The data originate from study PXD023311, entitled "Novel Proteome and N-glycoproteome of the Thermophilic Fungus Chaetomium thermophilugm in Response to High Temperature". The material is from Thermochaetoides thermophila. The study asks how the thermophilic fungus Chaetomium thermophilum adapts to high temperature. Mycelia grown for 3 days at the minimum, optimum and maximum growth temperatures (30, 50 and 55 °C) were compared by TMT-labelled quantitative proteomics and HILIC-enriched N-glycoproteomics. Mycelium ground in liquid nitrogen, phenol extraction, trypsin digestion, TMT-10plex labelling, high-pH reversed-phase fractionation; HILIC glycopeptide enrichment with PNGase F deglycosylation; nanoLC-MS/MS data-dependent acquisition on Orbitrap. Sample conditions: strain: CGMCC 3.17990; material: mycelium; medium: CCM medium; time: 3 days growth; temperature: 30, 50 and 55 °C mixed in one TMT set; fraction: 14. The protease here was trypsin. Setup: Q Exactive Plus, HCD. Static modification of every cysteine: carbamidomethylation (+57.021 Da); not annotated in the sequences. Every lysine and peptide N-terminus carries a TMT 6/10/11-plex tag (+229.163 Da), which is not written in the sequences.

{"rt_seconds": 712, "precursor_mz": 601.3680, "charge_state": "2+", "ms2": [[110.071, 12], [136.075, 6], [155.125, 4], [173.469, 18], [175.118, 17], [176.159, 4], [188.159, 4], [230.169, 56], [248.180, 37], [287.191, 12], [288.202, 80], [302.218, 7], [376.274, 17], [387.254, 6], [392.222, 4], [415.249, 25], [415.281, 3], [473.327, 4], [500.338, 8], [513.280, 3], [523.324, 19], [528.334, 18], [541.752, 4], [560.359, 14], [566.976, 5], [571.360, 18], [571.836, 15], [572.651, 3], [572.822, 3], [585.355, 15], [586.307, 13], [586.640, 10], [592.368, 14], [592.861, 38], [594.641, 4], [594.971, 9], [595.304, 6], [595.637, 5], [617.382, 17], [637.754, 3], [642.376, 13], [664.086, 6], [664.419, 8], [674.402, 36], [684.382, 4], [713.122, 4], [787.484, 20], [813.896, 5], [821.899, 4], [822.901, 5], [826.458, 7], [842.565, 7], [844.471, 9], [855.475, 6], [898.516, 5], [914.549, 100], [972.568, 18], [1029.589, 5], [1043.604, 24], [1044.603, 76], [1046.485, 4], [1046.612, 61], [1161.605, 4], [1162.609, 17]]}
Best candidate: GQLGGPSK (very high)
Monoisotopic mass: 1200.7232 Da
Precursor error: -1.5 ppm
Backbone bonds with an ion: 6 of 7
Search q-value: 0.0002
Protein's organism: Chaetomium thermophilum
Observed mass: 1200.721 Da
Fragment ions: 230.169 -> tag ion | 674.402 -> y5 | 415.249 -> b2 | 787.484 -> y6 | 528.334 -> b3 | 617.382 -> y4 | 376.274 -> y1 | 585.355 -> b4 | 560.359 -> y3 | 592.368 -> precursor-H2O²⁺ | 642.376 -> b5 | 287.191 -> b1 | 500.338 -> a3 | 826.458 -> b7 | 387.254 -> a2 | 898.516 -> y7-NH3